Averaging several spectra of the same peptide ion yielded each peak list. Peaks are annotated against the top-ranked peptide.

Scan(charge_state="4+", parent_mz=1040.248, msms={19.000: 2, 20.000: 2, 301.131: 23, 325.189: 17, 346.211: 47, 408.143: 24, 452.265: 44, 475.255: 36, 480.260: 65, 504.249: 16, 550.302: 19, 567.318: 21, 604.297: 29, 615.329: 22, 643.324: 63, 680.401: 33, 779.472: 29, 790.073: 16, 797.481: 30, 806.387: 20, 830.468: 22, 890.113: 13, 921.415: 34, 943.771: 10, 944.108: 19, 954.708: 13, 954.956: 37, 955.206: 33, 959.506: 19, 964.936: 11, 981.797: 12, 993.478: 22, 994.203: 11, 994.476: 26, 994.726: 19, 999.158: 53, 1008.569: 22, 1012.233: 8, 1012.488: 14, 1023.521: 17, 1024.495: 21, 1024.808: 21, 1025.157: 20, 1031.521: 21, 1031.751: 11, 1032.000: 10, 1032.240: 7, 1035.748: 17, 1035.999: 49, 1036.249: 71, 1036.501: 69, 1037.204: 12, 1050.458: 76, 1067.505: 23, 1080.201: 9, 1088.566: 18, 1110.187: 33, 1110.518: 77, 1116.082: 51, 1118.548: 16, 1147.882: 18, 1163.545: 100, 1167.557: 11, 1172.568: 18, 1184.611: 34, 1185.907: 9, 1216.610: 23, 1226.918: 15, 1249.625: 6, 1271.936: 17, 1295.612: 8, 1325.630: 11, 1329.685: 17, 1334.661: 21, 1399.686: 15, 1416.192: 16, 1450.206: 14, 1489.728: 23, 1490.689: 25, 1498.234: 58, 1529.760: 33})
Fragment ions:
ion	m/z
int. HY	301.131
b4-H2O	325.189
y3	346.211
int. YDE	408.143
a5	452.265
y4	475.255
b5	480.260
y5	604.297
a6	615.329
b6	643.324
y20³⁺	790.073
b7	806.387
y7	830.468
y23³⁺	890.113
b8	921.415
b25³⁺	943.771
b25³⁺ iso1	944.108
y8	959.506
y26³⁺	999.158
precursor-H2O⁴⁺	1035.748
precursor-NH3⁴⁺	1035.999
precursor-NH3⁴⁺ iso1	1036.249
precursor-NH3⁴⁺ iso2	1036.501
b9	1050.458
b29³⁺	1110.187
b29³⁺ iso1	1110.518
y19²⁺	1116.082
b30³⁺	1147.882
b10	1163.545
y30³⁺	1172.568
y20²⁺	1184.611
y10	1216.610
y31³⁺	1226.918
y11	1329.685
y23²⁺	1334.661
y26-NH3²⁺	1489.728
b13	1490.689
y26²⁺	1498.234
Leading candidate: LASAHYYDELPTEGNEHGQAFRDVQLEQELLEEAQK
Confidence: firm
Formula: C181H273N49O64 | Explained intensity: 65% | Source protein: Fumarate hydratase class I, anaerobic (fumB, P14407) | Location: 247-282 | Residues whose order the peaks leave open: L1-H5, P11-E13, G14-E16, G18-Q25, E27-Q28, A34-K36

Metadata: Species sampled: Escherichia coli. Fragmented by HCD.